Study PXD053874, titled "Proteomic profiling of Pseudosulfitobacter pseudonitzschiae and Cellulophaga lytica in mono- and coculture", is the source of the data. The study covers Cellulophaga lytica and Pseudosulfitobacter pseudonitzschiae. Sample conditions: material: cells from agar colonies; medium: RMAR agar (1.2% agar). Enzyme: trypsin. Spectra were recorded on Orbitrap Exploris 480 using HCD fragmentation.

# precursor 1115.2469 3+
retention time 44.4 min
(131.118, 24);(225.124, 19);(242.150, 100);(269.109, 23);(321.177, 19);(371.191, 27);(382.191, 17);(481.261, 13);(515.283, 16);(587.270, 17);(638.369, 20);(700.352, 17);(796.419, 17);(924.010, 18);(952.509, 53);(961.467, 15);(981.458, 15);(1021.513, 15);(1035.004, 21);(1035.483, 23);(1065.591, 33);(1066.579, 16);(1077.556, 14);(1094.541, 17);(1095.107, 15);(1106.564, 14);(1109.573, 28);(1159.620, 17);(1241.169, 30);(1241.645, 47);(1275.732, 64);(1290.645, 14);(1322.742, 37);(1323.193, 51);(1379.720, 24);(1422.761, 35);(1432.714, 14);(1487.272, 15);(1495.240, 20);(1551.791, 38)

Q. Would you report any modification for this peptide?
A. No, none.

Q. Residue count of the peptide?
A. 29 residues in total.

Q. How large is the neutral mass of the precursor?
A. With 1.00728 as the proton mass, (m/z − 1.00728) × 3 = 3342.719 Da.

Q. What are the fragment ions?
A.
321.177 y3
796.419 y7
952.509 y9
1065.591 y10
1275.732 y12
638.369 y12^2
1095.107 y20^2
1159.620 y21^2
1241.169 y22^2
1422.761 y25^2
1487.272 y26^2
1551.791 y27^2
242.150 b2
371.191 b3
587.270 b5
700.352 b6
961.467 b16^2
1035.004 b17^2
225.124 b2-NH3
1109.573 precursor-NH3^3

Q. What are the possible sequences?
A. IQEESLYYETLKHTGEFPIIGVNTFLSSK (confidence 99%)

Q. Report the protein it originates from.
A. Fused isobutyryl-CoA mutase (icmF, F0RHS9, Cellulophaga lytica), residues 1038 to 1066.